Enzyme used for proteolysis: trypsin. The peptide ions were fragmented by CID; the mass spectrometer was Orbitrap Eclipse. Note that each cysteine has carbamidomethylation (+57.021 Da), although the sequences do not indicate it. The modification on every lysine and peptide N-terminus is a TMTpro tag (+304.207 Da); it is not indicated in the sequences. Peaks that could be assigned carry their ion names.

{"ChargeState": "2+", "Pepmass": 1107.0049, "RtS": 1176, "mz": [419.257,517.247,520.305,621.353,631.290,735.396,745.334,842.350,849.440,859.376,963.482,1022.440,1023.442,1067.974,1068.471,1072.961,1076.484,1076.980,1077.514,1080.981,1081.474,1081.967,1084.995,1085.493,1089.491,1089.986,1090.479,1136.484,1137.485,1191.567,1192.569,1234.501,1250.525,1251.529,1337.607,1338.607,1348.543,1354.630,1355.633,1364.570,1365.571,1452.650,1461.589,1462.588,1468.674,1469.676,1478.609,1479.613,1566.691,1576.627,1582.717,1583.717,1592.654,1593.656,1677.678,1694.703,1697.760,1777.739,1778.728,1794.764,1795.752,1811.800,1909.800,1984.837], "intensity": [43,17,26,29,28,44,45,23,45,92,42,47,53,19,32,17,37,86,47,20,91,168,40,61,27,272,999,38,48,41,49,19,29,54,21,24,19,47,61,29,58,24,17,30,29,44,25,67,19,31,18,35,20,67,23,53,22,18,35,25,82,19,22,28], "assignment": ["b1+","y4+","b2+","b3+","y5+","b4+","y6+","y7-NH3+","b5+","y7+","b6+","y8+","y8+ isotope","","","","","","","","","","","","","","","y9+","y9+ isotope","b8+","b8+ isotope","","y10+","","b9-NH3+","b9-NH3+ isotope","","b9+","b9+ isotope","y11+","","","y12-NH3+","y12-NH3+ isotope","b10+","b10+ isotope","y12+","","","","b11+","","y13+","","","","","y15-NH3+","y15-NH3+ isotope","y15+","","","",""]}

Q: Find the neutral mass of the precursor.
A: A neutral mass of 2211.995 Da follows from (m/z − 1.00728) × 2.

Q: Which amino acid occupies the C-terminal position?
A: R, that is, arginine.

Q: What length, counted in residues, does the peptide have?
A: It contains 16 residues.

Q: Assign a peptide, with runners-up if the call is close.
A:
1) NTTNNNNNYNNNNNNR [high]

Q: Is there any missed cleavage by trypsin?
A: No missed cleavages.

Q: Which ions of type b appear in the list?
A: b1, b2, b3, b4, b5, b6, b8, b9, b10 and b11.

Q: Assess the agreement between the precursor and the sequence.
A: m/z (calc) = 1107.0036; error = +1.2 ppm.

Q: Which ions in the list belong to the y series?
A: y4, y5, y6, y7, y8, y9, y10, y11, y12, y13 and y15.